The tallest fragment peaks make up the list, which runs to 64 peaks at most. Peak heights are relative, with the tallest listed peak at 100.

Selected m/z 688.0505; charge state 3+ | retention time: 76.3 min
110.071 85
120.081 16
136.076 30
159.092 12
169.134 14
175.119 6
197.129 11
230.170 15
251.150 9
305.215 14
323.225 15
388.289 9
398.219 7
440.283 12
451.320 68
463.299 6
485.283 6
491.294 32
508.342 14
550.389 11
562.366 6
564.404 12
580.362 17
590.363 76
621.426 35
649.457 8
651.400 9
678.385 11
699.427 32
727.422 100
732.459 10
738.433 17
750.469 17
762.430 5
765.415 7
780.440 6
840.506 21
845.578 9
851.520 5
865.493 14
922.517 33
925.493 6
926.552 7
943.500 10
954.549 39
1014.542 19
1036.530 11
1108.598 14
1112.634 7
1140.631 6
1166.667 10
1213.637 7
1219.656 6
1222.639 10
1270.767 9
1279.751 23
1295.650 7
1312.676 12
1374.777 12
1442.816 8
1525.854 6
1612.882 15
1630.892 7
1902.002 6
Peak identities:
451.320  y1 +K[TMTpro]
564.404  y2 +L
621.426  y3 +G
750.469  y4 +E
865.493  y5 +D
922.517  y6 +G
1108.598  y7 +W
1222.639  y8 +N
491.294  b1 +[TMTpro]-W
590.363  b2 +V
727.422  b3 +H
840.506  b4 +L
954.549  b5 +N
1140.631  b6 +W
1312.676  b8 +GD
732.459  y4-H2O
1295.650  b8-NH3
463.299  a1
562.366  a2
699.427  a3
926.552  a5
1112.634  a6
251.150  int. HL
110.071  immonium H
159.092  immonium W
305.215  whole tag
Peptide: [TMTpro]-WVHLNWGDEGLK[TMTpro]
Conf.: firm
Also possible: n/a
PTMs: a TMTpro tag on the N-terminus and a TMTpro tag on K12
Chemical formula: C84[13C]14H146N20[15N]4O24
Calculated mass: 2061.1293 Da
Precursor error: +0.2 ppm
Cleavages seen: 11 of 11
Species: Rattus norvegicus
Measured neutral mass: 2061.130 Da
Order taken from the database: none

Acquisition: The sample derives from Rattus norvegicus. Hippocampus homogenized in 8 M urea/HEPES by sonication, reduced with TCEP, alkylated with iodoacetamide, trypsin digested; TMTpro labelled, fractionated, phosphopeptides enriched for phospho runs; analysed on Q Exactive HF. The sample: material: hippocampus; time: young adult (8 weeks old at start); tmt mix: ethanol gavage and water gavage rats; fraction: 13. Proteins were subjected to digestion with trypsin. Run on Q Exactive HF.